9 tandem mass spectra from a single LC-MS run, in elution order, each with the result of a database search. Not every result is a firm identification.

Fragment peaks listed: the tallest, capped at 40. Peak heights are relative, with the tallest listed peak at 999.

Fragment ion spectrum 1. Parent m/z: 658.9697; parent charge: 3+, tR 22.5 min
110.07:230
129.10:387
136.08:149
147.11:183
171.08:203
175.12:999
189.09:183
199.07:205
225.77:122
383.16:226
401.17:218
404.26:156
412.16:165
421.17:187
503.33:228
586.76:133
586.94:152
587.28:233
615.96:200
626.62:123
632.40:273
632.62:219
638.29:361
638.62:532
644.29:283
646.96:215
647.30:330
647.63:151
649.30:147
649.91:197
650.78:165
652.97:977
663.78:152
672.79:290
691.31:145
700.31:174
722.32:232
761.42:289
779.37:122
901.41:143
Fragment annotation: 175.12 [y1]; 189.09 [a2]; 199.07 [b2-H2O]; 401.17 [b4-H2O]; 404.26 [y3]; 503.33 [y4]; 586.94 [y16³⁺]; 587.28 [y16³⁺+i]; 615.96 [y17³⁺]; 652.97 [p-H2O³⁺]; 663.78 [y12-H2O²⁺]; 672.79 [y12²⁺]; 722.32 [y13²⁺]; 761.42 [y6]
Plausible peptides:
- ESTTIVGDGSTQEEVTKR + a calcium ion in place of two protons (+37.947 Da) (site open) [low, 40%]

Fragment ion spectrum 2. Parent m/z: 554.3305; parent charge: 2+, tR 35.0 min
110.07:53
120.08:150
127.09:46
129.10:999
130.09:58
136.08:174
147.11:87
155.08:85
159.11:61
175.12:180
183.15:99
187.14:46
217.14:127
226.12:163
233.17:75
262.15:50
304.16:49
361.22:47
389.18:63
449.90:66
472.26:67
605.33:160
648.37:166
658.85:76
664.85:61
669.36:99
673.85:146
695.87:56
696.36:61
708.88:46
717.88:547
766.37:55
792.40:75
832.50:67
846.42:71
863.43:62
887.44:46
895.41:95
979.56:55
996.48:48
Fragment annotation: 120.08 [Imm-F]; 129.10 [y1-H2O]; 130.09 [y1-NH3]; 136.08 [Imm-Y]; 147.11 [y1]; 648.37 [y5]; 832.50 [y7]; 979.56 [y8]
Plausible peptides:
- KFALPQYLK [fairly high, 85%]
Precursor mass error: -2.1 ppm
Cleavage: one end was not made by the enzyme
Residues whose order the peaks leave open: A3-L4, P5-L8

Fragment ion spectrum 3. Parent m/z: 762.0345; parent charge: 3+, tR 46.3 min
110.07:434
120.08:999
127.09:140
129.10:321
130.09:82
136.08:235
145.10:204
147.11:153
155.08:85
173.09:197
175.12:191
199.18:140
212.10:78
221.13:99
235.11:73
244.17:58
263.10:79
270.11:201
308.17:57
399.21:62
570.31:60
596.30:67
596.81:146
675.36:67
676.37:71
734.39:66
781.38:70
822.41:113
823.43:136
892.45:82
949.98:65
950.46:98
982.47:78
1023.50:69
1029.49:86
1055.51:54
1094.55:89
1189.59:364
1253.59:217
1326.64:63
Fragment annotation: -
Plausible peptides: no confident match

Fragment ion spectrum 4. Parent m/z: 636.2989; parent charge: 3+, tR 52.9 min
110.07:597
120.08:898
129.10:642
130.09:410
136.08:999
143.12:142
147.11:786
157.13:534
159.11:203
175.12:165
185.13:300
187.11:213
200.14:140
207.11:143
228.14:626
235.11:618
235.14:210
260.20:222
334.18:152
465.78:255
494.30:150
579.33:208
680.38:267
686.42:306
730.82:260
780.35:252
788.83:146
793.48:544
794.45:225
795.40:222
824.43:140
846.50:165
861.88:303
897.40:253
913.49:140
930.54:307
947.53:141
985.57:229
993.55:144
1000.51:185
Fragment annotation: 129.10 [y1-H2O]; 130.09 [y1-NH3]; 136.08 [Imm-Y]; 147.11 [y1]; 157.13 [a2]; 185.13 [b2]; 200.14 [y2-H2O]; 334.18 [internal AYV]; 730.82 [y12²⁺]; 780.35 [y13²⁺]; 861.88 [y14²⁺]; 897.40 [y15²⁺]
Plausible peptides:
- LAYVALDYEQELENAK with a potassium ion in place of a proton (+37.956 Da) (unlocalised) [low, 40%]

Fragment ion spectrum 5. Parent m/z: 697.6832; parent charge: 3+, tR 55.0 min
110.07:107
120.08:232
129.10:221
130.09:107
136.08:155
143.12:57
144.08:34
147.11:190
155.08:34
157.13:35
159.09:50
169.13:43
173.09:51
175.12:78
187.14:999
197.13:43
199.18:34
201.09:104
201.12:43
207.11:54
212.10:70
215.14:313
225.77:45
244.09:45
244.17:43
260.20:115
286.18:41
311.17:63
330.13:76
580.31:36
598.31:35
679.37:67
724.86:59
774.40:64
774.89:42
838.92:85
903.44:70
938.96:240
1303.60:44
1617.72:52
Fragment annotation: 120.08 [Imm-F]; 129.10 [y1-H2O]; 130.09 [y1-NH3]; 147.11 [y1]; 173.09 [internal AE-CO]; 187.14 [a2]; 197.13 [b2-H2O]; 201.09 [internal AE]; 215.14 [b2]; 244.09 [internal N(+0.98)Q]; 260.20 [y2]; 286.18 [b3]; 330.13 [internal AEE]; 724.86 [y13²⁺]; 774.40 [y14²⁺]; 838.92 [y15²⁺]; 903.44 [y16²⁺]; 938.96 [y17²⁺]
Plausible peptides:
- TLAEEVN(+0.98)QAFRDAAANELK [very low, 35%]
- TLAEEVNQAFRDAAAN(+0.98)ELK [very low, 30%]
- TLAEEVNQ(+0.98)AFRDAAANELK [very low, 20%]

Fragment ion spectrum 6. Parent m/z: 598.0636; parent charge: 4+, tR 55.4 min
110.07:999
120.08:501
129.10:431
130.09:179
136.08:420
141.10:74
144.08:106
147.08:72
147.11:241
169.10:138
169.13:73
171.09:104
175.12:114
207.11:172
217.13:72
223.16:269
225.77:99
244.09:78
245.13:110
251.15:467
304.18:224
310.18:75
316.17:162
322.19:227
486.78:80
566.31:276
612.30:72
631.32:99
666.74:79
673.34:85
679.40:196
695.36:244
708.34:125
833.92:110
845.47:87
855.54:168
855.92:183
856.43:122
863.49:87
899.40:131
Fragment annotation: 110.07 [Imm-H]; 120.08 [Imm-F]; 129.10 [y1-H2O]; 130.09 [y1-NH3]; 141.10 [internal AP-CO]; 147.11 [y1]; 169.10 [internal AP]; 217.13 [internal PF-CO]; 223.16 [a2]; 245.13 [internal PF]; 251.15 [b2]; 304.18 [b3-H2O]; 316.17 [internal APF]; 322.19 [b3]; 566.31 [b5]; 679.40 [b6]; 695.36 [y13²⁺]; 845.47 [b8-H2O]; 855.92 [y16²⁺]; 863.49 [b8]
Plausible peptides:
- HLAPFLPSHPVIPTGGFPLPEK, carrying a calcium ion in place of two protons (+37.947 Da) at an undetermined site [low, 40%]

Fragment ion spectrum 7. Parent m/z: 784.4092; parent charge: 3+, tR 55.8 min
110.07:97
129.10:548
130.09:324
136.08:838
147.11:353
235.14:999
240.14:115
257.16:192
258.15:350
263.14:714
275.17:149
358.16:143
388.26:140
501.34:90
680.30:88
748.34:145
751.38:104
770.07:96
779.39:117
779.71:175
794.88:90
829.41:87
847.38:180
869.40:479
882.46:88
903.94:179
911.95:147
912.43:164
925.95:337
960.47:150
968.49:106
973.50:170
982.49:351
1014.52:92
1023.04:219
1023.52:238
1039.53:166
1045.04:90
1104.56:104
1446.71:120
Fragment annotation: 129.10 [y1-H2O]; 130.09 [y1-NH3]; 136.08 [Imm-Y]; 147.11 [y1]; 235.14 [a2]; 257.16 [y2-H2O]; 258.15 [y2-NH3]; 263.14 [b2]; 275.17 [y2]; 388.26 [y3]; 501.34 [y4]; 748.34 [b13²⁺]; 751.38 [y19³⁺]; 869.40 [b15²⁺]; 925.95 [b16²⁺]; 982.49 [b17²⁺]; 1045.04 [y18²⁺]
Plausible peptides:
- VYVEELKPTPEGDLEILLQK plus a potassium ion in place of a proton (+37.956 Da), site not determined [low, 40%]

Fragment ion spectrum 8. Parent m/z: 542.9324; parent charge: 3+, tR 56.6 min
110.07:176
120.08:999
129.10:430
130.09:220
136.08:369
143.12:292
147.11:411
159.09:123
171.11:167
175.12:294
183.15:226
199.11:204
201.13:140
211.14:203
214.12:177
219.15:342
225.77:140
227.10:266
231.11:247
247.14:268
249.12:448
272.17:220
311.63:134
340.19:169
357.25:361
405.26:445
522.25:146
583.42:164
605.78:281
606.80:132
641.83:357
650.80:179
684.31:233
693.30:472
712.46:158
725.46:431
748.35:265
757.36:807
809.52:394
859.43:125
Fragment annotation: 129.10 [y1-H2O]; 130.09 [y1-NH3]; 136.08 [Imm-Y]; 143.12 [a2]; 147.11 [y1]; 159.09 [Imm-W]; 171.11 [b2]; 214.12 [internal GGV]; 650.80 [y11²⁺]; 748.35 [y14-H2O²⁺]; 757.36 [y14²⁺]
Plausible peptides:
- IGGVAADLPYGWIEK + a calcium ion in place of two protons (+37.947 Da) (site open) [low, 40%]

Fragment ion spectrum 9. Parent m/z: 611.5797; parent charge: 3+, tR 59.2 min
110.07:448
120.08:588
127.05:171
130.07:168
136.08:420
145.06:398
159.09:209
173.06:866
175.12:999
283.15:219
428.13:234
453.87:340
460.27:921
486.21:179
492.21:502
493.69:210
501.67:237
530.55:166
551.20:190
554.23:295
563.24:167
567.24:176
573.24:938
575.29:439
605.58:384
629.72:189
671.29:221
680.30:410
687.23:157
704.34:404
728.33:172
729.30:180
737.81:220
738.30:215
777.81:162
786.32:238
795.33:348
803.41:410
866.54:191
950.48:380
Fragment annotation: -
Plausible peptides: no reliable match

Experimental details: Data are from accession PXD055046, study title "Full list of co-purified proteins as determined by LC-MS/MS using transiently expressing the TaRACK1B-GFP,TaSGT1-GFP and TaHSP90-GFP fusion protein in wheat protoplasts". The sample analysed here came from Triticum aestivum. Proteins were cut into peptides with trypsin. The peptide ions were fragmented by HCD.